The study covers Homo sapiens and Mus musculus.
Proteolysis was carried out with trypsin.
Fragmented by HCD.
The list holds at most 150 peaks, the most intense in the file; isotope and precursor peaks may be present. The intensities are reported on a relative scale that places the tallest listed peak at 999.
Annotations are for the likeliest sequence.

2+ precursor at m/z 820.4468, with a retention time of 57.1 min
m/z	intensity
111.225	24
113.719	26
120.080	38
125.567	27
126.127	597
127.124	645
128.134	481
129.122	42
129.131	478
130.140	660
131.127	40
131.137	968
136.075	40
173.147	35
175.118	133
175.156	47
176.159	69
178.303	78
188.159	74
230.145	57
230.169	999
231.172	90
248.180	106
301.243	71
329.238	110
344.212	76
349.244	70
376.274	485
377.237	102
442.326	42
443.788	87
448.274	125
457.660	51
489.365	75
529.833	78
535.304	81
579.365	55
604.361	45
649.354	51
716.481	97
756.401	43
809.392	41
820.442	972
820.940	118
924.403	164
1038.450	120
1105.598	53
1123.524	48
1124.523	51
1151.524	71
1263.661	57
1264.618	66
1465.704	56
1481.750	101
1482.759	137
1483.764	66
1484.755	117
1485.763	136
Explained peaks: F immonium at 120.080, tag reporter at 126.127, tag reporter at 127.124, tag reporter at 128.134, tag reporter at 129.131, tag reporter at 130.140, tag reporter at 131.137, tag ion at 230.169, tag ion 13C at 231.172, a1 at 349.244, y1 at 376.274, b1 at 377.237, b2 at 448.274, y2 at 489.365, b3 at 535.304, b5 at 649.354, y4 at 716.481, b6 at 809.392, p^2 at 820.442, p^2 13C at 820.940, b7 at 924.403, b8 at 1038.450, y8 at 1105.598, b9 at 1151.524, y10 at 1263.661, b10 at 1264.618
Peptide call: [TMT6plex]-FASGGC[Carbamidomethyl]DNLIK[TMT6plex], probability 99%
Modified residues: a TMT 6/10/11-plex tag on the N-terminus, carbamidomethylation on C6 and a TMT 6/10/11-plex tag on K11 | Molecular formula: C66[13C]8H120N16[15N]2O21S | Calculated monoisotopic mass: 1638.8805 Da | Matched intensity: 78% | Cleavages seen: 9 of 10 | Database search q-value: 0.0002 | Measured neutral mass: 1638.879 Da | Order taken from the database: none